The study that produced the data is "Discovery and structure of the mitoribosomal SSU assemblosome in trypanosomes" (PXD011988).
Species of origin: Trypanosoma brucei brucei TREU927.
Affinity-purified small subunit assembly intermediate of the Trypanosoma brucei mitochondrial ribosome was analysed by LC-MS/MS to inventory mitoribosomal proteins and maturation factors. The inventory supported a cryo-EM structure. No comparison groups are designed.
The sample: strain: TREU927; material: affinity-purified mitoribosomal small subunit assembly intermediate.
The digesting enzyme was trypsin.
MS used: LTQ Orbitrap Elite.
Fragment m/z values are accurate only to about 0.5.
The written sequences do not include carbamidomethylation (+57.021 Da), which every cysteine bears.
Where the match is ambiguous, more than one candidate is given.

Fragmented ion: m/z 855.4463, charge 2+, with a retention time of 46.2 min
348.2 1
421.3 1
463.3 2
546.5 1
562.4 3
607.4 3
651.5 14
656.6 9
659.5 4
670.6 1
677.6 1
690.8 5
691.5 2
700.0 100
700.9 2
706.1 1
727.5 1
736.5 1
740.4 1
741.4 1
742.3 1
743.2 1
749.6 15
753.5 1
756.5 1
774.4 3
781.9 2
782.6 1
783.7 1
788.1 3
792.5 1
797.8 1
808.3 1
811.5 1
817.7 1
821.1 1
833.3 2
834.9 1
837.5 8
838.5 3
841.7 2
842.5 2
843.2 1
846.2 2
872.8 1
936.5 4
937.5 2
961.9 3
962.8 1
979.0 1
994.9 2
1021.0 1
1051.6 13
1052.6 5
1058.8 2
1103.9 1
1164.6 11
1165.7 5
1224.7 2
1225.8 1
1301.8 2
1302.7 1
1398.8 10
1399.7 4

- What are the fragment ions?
  y5+ = 607.4 | y7+ = 837.5 | y8+ = 936.5 | y9+ = 1051.6 | y10+ = 1164.6 | y11+ = 1301.8 | y11++ = 651.5 | y12+ = 1398.8 | y12++ = 700.0 | y13++ = 749.6 | b6+ = 659.5 | b7+ = 774.4 | y7+ isotope = 838.5 | y8+ isotope = 937.5 | y9+ isotope = 1052.6 | y10+ isotope = 1165.7 | y11+ isotope = 1302.7 | y12+ isotope = 1399.7

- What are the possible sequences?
  1) LVVPHLDVTESVMDR: 99%